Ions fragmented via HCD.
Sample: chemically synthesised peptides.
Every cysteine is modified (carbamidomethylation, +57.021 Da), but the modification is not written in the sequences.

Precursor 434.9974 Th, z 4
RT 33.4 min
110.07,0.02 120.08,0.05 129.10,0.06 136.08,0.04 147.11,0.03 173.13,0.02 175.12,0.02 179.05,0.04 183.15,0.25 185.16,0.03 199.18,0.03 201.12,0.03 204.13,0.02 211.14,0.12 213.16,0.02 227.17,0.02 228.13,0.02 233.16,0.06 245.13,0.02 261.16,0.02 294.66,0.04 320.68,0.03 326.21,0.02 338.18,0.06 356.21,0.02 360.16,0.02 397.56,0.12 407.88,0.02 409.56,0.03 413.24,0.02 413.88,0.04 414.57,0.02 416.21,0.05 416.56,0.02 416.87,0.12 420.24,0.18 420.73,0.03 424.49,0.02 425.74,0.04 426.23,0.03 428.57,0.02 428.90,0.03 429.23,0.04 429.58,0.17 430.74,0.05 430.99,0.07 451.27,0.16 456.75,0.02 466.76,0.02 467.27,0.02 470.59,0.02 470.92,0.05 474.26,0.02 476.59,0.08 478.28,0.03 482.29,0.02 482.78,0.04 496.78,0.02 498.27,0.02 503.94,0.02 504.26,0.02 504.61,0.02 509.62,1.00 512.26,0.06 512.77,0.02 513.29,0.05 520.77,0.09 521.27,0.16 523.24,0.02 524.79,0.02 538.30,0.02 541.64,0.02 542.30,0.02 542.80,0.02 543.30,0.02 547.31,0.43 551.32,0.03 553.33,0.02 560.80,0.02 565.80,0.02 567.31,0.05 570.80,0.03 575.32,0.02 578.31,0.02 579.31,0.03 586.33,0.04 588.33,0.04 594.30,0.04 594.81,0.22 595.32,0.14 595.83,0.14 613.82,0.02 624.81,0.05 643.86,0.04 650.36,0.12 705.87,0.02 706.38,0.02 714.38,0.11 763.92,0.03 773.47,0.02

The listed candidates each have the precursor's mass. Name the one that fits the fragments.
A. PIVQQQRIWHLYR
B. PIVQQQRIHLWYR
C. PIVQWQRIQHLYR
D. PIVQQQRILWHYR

Choice A (PIVQQQRIWHLYR).

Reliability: firm
Assigned peaks:
Imm-H	110.07
Imm-Y	136.08
y1	175.12
a2	183.15
IV-CO internal	185.16
b2	211.14
IV internal	213.16
VQ internal	228.13
y4²⁺	294.66
y2	338.18
b7²⁺	425.74
b10³⁺	429.58
prec-NH3⁴⁺	430.74
prec-NH3⁴⁺+i	430.99
y3	451.27
b11³⁺	467.27
y10³⁺	476.59
b8²⁺	482.29
y11³⁺	509.62
y12³⁺	547.31
b9²⁺	575.32
y8²⁺	586.33
y4	588.33
b10²⁺	643.86
y9²⁺	650.36
y10-NH3²⁺	705.87
y10²⁺	714.38
y11²⁺	763.92